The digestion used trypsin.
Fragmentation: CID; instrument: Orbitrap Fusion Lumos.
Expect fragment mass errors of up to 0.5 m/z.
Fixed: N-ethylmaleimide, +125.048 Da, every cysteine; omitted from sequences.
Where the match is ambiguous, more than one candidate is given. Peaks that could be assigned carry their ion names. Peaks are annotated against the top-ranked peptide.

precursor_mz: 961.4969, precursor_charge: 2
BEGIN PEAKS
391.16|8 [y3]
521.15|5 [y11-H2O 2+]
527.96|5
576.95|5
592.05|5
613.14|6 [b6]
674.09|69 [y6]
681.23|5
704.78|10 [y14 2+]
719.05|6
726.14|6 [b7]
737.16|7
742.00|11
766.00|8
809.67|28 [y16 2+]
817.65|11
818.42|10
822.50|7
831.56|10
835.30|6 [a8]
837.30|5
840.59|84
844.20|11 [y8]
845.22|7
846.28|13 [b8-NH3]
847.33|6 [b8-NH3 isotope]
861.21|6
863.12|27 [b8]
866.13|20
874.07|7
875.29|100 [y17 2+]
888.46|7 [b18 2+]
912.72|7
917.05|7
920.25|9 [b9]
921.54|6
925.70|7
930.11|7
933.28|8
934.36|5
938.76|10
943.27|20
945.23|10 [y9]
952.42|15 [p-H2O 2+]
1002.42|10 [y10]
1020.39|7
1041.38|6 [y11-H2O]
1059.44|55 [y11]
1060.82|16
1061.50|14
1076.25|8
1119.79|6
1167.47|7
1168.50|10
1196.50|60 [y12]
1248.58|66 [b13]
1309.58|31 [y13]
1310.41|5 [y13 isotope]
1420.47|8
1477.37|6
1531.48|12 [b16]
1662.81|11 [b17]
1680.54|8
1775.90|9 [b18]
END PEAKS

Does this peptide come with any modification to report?
No modifications to list.

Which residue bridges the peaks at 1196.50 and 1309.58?
Between the peaks lies a gap of 113.08, matching leucine or isoleucine (L/I), for which the residue mass is 113.08.

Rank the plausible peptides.
GDMPLVLHGGTGIPADMIK
Confidence in the match: almost certain